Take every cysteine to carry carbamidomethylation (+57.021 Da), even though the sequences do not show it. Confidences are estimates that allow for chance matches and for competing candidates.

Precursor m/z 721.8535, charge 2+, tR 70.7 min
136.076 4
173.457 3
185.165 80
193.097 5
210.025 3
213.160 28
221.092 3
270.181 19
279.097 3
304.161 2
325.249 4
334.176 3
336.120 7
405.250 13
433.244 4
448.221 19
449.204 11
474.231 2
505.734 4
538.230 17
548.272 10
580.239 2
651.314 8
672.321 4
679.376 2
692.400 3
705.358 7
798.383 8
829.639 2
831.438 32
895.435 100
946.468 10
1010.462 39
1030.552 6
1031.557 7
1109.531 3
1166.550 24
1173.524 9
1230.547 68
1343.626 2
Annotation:
ion	m/z
y2	304.16
y4	538.23
y5	651.31
y6	798.38
y7	895.44
y7²⁺	448.22
y8	1010.46
y8²⁺	505.73
y9	1173.52
y10	1230.55
y11	1343.63
y11²⁺	672.32
b2	213.16
b3	270.18
b4	433.24
b5	548.27
y4-CH4SO	474.23
y7-CH4SO	831.44
y8-CH4SO	946.47
y9-CH4SO	1109.53
y10-CH4SO	1166.55
a2	185.17
a4	405.25
int. GY-CO	193.10
int. GY	221.09
int. YD	279.10
int. IGY	334.18
int. GYD	336.12
int. IGYD	449.20
Y immonium	136.08
Proposed sequence: VIGYDPFISM(+15.99)ER
Chance of being right: 99%
Modifications: oxidation on M10
Calculated monoisotopic mass: 1441.6912 Da
Explained intensity: 93%
Bond coverage: 9 of 11
Organism: Dehalococcoides mccartyi

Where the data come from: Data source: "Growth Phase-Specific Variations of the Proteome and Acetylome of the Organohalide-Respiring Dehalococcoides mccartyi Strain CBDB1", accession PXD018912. Sample source (organism): Dehalococcoides mccartyi CBDB1. Sample details: strain: CBDB1; material: cells; medium: carbonate-buffered synthetic medium with acetate, hydrogen and 1,2,3-trichlorobenzene. The proteins had been digested by trypsin.